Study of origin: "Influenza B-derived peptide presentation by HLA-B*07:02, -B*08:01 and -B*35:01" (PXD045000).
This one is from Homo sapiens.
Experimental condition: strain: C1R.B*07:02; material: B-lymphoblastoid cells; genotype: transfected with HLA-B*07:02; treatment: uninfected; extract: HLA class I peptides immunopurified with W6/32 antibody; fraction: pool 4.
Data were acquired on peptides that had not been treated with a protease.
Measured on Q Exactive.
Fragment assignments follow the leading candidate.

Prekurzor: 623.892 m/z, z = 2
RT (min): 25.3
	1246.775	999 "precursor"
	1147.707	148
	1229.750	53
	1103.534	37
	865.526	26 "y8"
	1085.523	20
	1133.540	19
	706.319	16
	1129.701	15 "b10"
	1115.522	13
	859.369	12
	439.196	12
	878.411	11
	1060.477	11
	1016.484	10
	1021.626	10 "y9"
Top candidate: KPRPPQGLVRV
Confidence: 0.90
Modified residues: none; Chemical formula: C56H99N19O13; Monoisotopic mass: 1245.7670 Da; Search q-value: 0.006; Species: Homo sapiens